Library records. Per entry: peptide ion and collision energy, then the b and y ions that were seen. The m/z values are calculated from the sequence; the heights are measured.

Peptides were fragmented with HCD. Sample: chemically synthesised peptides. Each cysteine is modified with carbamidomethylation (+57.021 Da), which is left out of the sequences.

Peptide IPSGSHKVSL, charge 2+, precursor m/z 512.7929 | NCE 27
110.07  1% = imm H
132.10  2% = y1
211.14  5% = b2
219.13  8% = y2
298.18  1% = b3
354.20  3% = b7^2
364.21  1% = y7^2
403.73  5% = b8^2
407.72  6% = y8^2
446.30  2% = y4
447.25  11% = b9^2
456.25  100% = y9^2
579.29  1% = b6
583.36  2% = y5
670.39  1% = y6
707.38  3% = b7
727.41  4% = y7
806.45  4% = b8
814.44  17% = y8
893.48  2% = b9
911.49  15% = y9

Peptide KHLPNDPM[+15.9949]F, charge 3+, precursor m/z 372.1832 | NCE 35
166.09  100% = y1
238.65  1% = b4^2
266.16  16% = b2
295.67  4% = b5^2
313.12  3% = y2
353.19  56% = b6^2
379.25  20% = b3
401.71  12% = b7^2
410.17  3% = y3
476.30  2% = b4
590.34  13% = b5
705.37  9% = b6

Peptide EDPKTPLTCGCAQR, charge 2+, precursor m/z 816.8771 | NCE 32
175.12  2% = y1
245.08  2% = b2
470.22  2% = b4
531.74  8% = y9^2
571.27  9% = b5
582.27  6% = y10^2
591.27  3% = y5
646.32  2% = y11^2
694.84  40% = y12^2
751.30  6% = y6
752.36  1% = y13^2
852.35  12% = y7
965.43  2% = y8
1062.48  100% = y9
1163.53  28% = y10
1291.62  2% = y11

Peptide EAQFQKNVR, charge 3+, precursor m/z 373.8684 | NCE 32
175.12  54% = y1
201.09  1% = b2
258.67  8% = y4^2
274.19  47% = y2
322.70  5% = y5^2
329.15  1% = b3
388.23  100% = y3
396.23  24% = y6^2
460.26  1% = y7^2
495.78  3% = y8^2
516.33  82% = y4
644.38  30% = y5
791.45  9% = y6

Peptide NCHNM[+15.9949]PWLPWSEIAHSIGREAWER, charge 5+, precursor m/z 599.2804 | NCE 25
175.12  2% = y1
337.11  3% = b5^2
385.64  2% = b6^2
478.68  15% = b7^2
526.18  1% = b4
535.22  14% = b8^2
547.61  3% = y14^3
552.28  2% = y9^2
609.64  2% = y15^3
620.81  3% = y10^2
641.99  100% = y16^3
656.33  5% = y11^2
673.22  8% = b5
679.68  16% = y17^3
712.87  3% = y12^2
774.06  2% = y19^3
777.39  4% = y13^2
820.91  19% = y14^2
913.95  7% = y15^2
956.35  3% = b7
962.48  3% = y16^2
1069.43  4% = b8

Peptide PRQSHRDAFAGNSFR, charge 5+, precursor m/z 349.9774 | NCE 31
161.60  2% = y2^2
175.12  100% = y1
205.11  9% = y3^2
254.16  9% = b2
254.81  2% = b6^3
293.15  38% = b7^3
316.83  32% = b8^3
322.19  62% = y2
365.85  8% = b9^3
381.71  5% = b6^2
382.22  3% = b3
389.53  5% = b10^3
408.54  2% = b11^3
409.22  23% = y3
439.22  88% = b7^2
474.74  88% = b8^2
548.28  98% = b9^2
583.79  16% = b10^2
612.31  23% = b11^2
669.33  3% = b12^2

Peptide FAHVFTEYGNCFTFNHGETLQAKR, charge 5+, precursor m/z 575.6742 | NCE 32
175.12  59% = y1
356.17  35% = b3
374.25  23% = y3
385.21  14% = y10^3
451.76  14% = y8^2
455.24  20% = b4
467.91  19% = y12^3
502.31  31% = y4
516.94  16% = y13^3
520.29  43% = y9^2
570.28  18% = y14^3
577.31  20% = y10^2
602.31  23% = b5
650.84  37% = y11^2
701.37  100% = y12^2
703.36  20% = b6
774.90  38% = y13^2
832.40  30% = b7
854.91  17% = y14^2
902.51  39% = y8
940.45  18% = y16^2

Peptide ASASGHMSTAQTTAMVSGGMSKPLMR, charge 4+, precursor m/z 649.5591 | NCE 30
159.08  29% = b2
175.12  16% = y1
230.11  3% = b3
326.17  2% = y9^3
451.20  7% = b10^2
460.25  3% = y8^2
488.76  20% = y9^2
511.23  10% = b6
515.22  14% = b11^2
516.30  62% = y4
532.27  84% = y10^2
565.75  12% = b12^2
581.81  74% = y11^2
642.27  13% = b7
644.39  9% = y5
647.33  100% = y12^2
682.85  82% = y13^2
729.30  9% = b8
731.42  26% = y6
733.37  56% = y14^2
783.89  56% = y15^2
807.71  9% = b25^3
813.05  4% = y24^3
830.35  23% = b9
847.92  13% = y16^2
901.38  39% = b10
919.49  16% = y8
976.51  32% = y9
1029.44  22% = b11
1063.54  78% = y10
1162.61  21% = y11
1293.65  6% = y12

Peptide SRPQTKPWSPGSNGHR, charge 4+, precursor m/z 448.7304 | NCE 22
175.12  11% = y1
185.10  11% = y3^2
242.12  16% = y7^3
242.12  16% = y4^2
244.14  17% = b2
285.64  20% = y5^2
312.18  11% = y2
341.19  7% = b3
349.70  12% = b6^2
362.68  61% = y7^2
365.51  50% = y10^3
369.20  44% = y3
406.19  13% = y8^2
408.21  9% = y11^3
408.22  9% = b11^3
469.25  17% = b4
483.24  44% = y4
491.27  6% = b8^2
516.93  11% = y14^3
534.78  100% = b9^2
539.93  10% = b15^3
547.76  83% = y10^2
570.30  43% = b5
611.81  53% = y11^2
611.82  53% = b11^2
627.30  28% = y6
655.34  26% = b12^2
698.39  30% = b6
724.35  15% = y7
811.38  9% = y8
1309.66  5% = b12

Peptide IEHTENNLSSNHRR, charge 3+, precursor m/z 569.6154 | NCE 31
175.12  4% = y1
243.13  10% = b2
380.19  14% = b3
549.28  13% = y9^2
613.80  32% = y10^2
664.33  100% = y11^2
732.86  88% = y12^2
766.86  2% = b13^2
797.38  23% = y13^2

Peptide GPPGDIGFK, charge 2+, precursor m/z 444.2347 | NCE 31
147.11  2% = y1
155.08  26% = b2
252.13  1% = b3
294.18  2% = y2
351.20  9% = y3
367.20  4% = y7^2
415.72  6% = y8^2
424.18  1% = b5
464.29  13% = y4
579.31  3% = y5
636.34  9% = y6
733.39  100% = y7